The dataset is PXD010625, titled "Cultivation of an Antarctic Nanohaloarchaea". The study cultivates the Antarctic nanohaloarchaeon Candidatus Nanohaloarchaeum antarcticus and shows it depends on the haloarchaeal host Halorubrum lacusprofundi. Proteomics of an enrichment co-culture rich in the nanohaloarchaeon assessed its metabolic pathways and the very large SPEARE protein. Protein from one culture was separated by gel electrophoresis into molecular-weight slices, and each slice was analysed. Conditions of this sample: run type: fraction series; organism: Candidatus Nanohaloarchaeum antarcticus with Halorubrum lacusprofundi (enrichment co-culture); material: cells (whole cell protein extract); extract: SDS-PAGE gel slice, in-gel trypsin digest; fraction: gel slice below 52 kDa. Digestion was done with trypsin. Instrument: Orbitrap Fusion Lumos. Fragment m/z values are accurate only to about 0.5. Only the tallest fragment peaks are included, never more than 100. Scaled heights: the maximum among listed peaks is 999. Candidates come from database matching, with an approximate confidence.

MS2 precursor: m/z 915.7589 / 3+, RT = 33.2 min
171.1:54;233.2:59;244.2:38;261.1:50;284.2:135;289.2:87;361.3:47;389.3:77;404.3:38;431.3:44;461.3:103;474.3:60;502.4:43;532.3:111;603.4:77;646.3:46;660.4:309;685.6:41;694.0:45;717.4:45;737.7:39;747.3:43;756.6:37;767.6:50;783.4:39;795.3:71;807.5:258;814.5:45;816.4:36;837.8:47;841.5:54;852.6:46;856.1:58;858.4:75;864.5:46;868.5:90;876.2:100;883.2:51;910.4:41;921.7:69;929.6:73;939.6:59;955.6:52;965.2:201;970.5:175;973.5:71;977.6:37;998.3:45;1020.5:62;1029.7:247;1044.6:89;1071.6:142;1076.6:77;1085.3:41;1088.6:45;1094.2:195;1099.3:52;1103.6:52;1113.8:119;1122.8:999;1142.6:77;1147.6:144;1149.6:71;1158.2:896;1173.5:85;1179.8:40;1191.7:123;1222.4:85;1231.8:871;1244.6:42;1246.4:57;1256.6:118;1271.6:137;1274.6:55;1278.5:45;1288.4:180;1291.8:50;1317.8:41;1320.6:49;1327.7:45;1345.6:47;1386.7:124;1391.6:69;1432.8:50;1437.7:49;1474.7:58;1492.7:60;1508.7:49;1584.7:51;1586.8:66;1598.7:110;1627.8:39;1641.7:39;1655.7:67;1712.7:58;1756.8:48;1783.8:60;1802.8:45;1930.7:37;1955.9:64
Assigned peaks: 289.2 -> y3 +AAK, 461.3 -> y5 +GD, 532.3 -> y6 +A, 603.4 -> y7 +A, 660.4 -> y8 +G, 807.5 -> y9 +F, 970.5 -> y10 +Y, 1071.6 -> y11 +T, 1142.6 -> y12 +A, 1271.6 -> y13 +E, 1386.7 -> y14 +D, 694.0 -> y14^2+, 1598.7 -> y16 +PD, 921.7 -> y18^2+ +SR, 965.2 -> y19^2+ +S, 1029.7 -> y20^2+ +E, 1094.2 -> y21^2+ +E, 1122.8 -> y22^2+ +G, 1158.2 -> y23^2+ +A, 1231.8 -> y24^2+ +F, 1288.4 -> y25^2+ +I, 171.1 -> b2 +GI, 284.2 -> b3 +I, 431.3 -> b4 +F, 502.4 -> b5 +A, 1147.6 -> b11, 1244.6 -> b12 +P, 1474.7 -> b14 +DD, 1020.5 -> y20-H2O^2+, 1113.8 -> y22-H2O^2+, 973.5 -> b10-H2O
Putative peptide: GIIFAGEESSRPDDEATYFGAAGDAAK
Chance of being right: 99%
Close rivals: -
Formula: C119H177N31O44
Monoisotopic mass: 2744.2566 Da